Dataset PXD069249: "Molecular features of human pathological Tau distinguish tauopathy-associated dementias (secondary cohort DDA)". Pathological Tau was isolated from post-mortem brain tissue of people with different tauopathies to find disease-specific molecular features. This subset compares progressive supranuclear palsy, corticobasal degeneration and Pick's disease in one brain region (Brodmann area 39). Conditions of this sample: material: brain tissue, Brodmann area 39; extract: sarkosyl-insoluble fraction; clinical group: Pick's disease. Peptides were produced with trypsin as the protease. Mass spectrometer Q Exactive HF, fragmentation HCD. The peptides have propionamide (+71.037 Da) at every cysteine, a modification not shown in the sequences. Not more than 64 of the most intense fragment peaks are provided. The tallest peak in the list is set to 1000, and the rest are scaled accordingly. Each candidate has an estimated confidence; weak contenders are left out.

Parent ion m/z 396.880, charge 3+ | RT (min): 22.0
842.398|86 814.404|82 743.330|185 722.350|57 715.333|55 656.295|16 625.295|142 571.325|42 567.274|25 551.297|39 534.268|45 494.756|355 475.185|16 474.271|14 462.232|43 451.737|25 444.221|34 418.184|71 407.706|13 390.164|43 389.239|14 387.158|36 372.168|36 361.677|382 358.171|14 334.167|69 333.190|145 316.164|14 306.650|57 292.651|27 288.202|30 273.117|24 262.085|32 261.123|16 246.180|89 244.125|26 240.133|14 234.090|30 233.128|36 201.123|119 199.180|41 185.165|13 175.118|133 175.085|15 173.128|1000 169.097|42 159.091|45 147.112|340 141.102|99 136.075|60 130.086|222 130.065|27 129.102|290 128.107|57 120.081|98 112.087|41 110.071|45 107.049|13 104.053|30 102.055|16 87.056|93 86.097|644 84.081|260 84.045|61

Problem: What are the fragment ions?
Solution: 147.112 = y1, 246.180 = y2, 474.271 = y4, 571.325 = y5, 494.756 = y8++, 551.297 = y9++, 201.123 = b2, 129.102 = y1-H2O, 130.086 = y1-NH3, 173.128 = a2, 234.090 = internal SC-CO, 262.085 = internal SC, 418.184 = internal SCR, 84.081 = Imm-K-NH3, 86.097 = Imm-L/I, 104.053 = Imm-M, 112.087 = Imm-R-NH3

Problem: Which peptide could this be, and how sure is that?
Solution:
1) SLSCRPPMVK [0.99]

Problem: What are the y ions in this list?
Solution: y1, y2, y4, y5, y8 and y9.